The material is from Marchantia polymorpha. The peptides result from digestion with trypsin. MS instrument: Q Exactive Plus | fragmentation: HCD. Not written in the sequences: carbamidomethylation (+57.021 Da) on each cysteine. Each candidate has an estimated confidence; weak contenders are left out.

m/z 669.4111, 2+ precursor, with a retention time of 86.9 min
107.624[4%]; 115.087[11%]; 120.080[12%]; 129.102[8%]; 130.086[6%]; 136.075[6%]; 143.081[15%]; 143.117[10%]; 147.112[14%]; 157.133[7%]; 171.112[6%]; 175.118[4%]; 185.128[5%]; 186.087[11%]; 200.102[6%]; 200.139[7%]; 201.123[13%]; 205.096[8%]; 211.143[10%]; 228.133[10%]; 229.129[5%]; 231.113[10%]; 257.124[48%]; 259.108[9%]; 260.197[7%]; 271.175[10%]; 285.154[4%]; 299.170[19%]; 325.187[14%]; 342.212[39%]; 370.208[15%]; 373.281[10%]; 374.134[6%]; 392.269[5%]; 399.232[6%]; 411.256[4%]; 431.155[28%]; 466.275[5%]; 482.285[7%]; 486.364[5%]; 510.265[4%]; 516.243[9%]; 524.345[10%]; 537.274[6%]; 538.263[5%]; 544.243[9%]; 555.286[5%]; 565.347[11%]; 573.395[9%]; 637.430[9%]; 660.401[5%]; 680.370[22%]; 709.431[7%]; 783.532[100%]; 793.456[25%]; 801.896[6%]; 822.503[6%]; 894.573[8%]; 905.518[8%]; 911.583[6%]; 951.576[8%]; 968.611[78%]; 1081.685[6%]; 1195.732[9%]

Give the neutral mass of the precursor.
1336.808 Da, i.e. (m/z − 1.00728) × 2.

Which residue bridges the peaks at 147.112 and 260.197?
The gap amounts to 113.085; the matching residue is leucine or isoleucine (L/I) at residue mass 113.084.

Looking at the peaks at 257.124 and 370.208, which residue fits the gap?
That is a gap of 113.084, so it matches leucine or isoleucine (L/I) (residue mass 113.084).

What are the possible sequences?
AAGGIGQPLSLLIK
Assignment confidence: 99%

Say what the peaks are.
115.087 a2 | 129.102 y1-H2O | 130.086 y1-NH3 | 143.081 b2 | 143.117 int. GI-CO | 147.112 y1 | 171.112 int. GI | 186.087 int. GQ | 200.102 b3 | 201.123 int. LS | 211.143 int. PL | 228.133 int. GGI | 229.129 a4 | 257.124 b4 | 260.197 y2 | 285.154 int. GGIG | 299.170 int. IGQ | 342.212 a5 | 370.208 b5 | 373.281 y3 | 392.269 y7++ | 411.256 int. PLSL | 486.364 y4 | 524.345 int. PLSLL | 537.274 b7-H2O | 538.263 b7-NH3 | 555.286 b7 | 573.395 y5 | 637.430 int. PLSLLI | 660.401 prec-H2O++ | 783.532 y7 | 911.583 y8 | 951.576 y9-NH3 | 968.611 y9 | 1081.685 y10 | 1195.732 y12